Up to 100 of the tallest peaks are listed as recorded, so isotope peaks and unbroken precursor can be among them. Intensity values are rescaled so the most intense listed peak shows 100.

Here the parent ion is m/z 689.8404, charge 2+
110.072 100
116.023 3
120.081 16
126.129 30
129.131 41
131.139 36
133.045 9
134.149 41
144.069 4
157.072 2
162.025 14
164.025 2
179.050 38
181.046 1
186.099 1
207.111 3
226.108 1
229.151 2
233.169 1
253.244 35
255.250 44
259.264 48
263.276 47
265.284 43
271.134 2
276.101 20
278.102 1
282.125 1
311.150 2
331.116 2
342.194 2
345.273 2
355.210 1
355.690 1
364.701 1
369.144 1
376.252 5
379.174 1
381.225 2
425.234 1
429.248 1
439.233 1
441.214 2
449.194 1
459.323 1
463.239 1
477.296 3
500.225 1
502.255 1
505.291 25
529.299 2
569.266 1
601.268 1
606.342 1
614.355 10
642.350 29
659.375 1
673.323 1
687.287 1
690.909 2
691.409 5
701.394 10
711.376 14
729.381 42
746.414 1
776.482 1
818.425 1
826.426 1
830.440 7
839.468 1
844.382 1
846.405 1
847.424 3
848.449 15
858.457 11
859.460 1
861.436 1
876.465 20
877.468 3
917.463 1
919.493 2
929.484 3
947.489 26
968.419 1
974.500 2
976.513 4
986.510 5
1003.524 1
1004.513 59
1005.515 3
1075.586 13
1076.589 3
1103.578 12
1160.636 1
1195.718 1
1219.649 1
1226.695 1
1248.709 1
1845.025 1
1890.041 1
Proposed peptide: (tmtpro)-AEHSFAGVPC(cam) (almost certain, 99%)
Molecular formula: C54[13C]7H92N14[15N]2O18S
Calculated monoisotopic mass: 1377.6672 Da
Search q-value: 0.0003
Observed mass: 1377.666 Da
Annotation: immonium H 110.072 | immonium F 120.081 | reporter 126.129 | reporter 129.131 | reporter 131.139 | reporter 134.149 | y1+ 179.050 | y2+ 276.101 | b1+ 376.252 | a2+ 477.296 | b2+ 505.291 | a3+ 614.355 | b3+ 642.350 | a4+ 701.394 | b4-H2O+ 711.376 | b4+ 729.381 | b5-H2O+ 858.457 | b5-H2O+ iso1 859.460 | b5+ 876.465 | b5+ iso1 877.468 | a6+ 919.493 | b6-H2O+ 929.484 | b6+ 947.489 | a7+ 976.513 | b7-H2O+ 986.510 | b7+ 1004.513 | b7+ iso1 1005.515 | a8+ 1075.586 | a8+ iso1 1076.589 | b8+ 1103.578

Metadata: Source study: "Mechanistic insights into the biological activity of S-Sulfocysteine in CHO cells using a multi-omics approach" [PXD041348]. Sample source (organism): Cricetulus griseus. Conditions of this sample: run type: fraction series; strain: CHO-K1 GS; material: cells; extract: tryptic peptides, high pH reversed-phase fraction; fraction: fraction 2. The protease used was trypsin. Spectra from timsTOF Pro.